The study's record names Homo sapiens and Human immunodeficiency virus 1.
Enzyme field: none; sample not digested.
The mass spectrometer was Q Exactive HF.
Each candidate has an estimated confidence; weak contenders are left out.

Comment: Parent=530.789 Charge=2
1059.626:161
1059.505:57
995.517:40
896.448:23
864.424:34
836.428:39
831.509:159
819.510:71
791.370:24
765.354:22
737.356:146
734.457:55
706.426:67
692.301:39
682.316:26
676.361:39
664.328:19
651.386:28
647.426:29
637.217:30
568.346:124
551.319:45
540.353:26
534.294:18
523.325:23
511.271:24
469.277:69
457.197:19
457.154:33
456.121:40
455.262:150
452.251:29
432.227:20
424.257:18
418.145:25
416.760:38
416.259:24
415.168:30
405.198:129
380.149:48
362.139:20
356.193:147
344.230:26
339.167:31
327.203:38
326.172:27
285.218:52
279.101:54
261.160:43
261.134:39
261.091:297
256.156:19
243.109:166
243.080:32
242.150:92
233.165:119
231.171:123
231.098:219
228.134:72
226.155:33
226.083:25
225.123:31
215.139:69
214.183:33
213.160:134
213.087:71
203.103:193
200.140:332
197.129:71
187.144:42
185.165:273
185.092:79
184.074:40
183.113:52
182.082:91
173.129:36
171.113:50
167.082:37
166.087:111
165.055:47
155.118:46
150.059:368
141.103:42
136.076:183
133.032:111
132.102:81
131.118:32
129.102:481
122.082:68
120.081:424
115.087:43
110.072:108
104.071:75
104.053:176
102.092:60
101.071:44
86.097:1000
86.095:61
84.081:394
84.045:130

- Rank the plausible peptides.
  VINQILTEM
Posterior probability: 99%
Next best: none in contention

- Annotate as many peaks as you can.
  y1 (150.059), y2 (279.101), y3 (380.149), b2 (213.160), b3 (327.203), b4 (455.262), b5 (568.346), y2-H2O (261.091), y3-H2O (362.139), b5-NH3 (551.319), a2 (185.165), a5 (540.353), internal INQ (356.193), internal INQI (469.277), imm. E-H2O (84.045), imm. L/I (86.097), imm. Q (101.071), imm. M (104.053)

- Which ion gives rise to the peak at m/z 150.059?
  It is y1 at m/z 150.059: the last residue (M), charge 1+.